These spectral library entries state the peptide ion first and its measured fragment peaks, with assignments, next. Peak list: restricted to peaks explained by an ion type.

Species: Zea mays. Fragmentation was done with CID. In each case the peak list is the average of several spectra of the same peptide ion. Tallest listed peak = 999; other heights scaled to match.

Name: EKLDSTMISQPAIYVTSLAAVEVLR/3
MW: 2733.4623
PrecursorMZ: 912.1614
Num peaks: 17
516.31 174 y(4)
615.37 302 y(5)
651.31 183 b(12)++
686.41 679 y(6)
707.86 167 b(13)++
757.45 999 y(7)
801.46 153 y(15)++
801.96 180 y(15)++ iso1
805.36 140 b(7)
838.92 224 b(15)++
870.53 318 y(8)
918.45 169 b(8)
923.96 173 b(17)-H2O++
957.56 369 y(9)
1058.61 533 y(10)
1133.53 163 b(10)
1157.68 181 y(11)
Estimated confidence: 0.99

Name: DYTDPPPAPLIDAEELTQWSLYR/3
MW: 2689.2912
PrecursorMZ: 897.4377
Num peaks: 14
451.26 221 y(3)
495.17 916 b(4)
538.29 552 y(4)
724.37 933 y(5)
852.42 379 y(6)
857.35 400 b(8)
944.45 999 y(16)-NH3++
953.47 725 y(7)
1001.49 649 y(17)++
1050.03 377 y(18)++
1066.55 307 y(8)
1098.55 392 y(19)++
1099.05 924 y(19)++ iso1
1156.06 353 y(20)++
Estimated confidence: 0.99